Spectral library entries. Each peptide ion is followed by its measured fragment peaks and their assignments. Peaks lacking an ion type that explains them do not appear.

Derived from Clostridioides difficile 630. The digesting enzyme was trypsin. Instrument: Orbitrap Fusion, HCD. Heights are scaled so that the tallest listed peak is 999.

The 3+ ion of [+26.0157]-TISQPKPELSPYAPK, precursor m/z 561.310
147.113 71 y1+
199.108 29 internal PE-CO
213.160 999 a2+
216.098 151 internal SQ
226.155 693 y2-H2O+
227.103 65 internal PE
233.129 37 internal PY-CO
241.155 205 b2+
244.165 510 y2+
261.123 46 internal PY
288.163 26 y5++
315.203 103 y3+
328.186 27 b3+
332.159 58 internal PYA
340.188 52 internal PEL
419.194 42 internal SPYA
427.218 64 internal PELS
438.233 31 b4-H2O+
452.254 22 y12+++
478.266 26 y4+
501.269 110 y9++
575.320 207 y5+
613.843 101 y11++
652.366 91 internal PKPELS
662.350 106 y6+
669.357 44 y12-NH3++
687.336 24 internal PELSPY
721.388 113 y13++
775.436 94 y7+
777.934 37 y14++
886.469 26 y8-H2O+
904.473 51 y8+
983.521 138 y9-H2O+
1001.531 625 y9+
1129.626 31 y10+
1226.681 158 y11+
Confidence in the match: probable, 90%

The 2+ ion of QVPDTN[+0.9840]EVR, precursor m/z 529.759
200.140 609 a2+
210.123 108 b2-H2O+
228.134 122 b2+
274.189 89 y2+
403.232 71 y3+
416.195 235 y7++
619.303 322 y5+
734.334 233 y6+
831.387 999 y7+
Confidence in the match: probable, 95%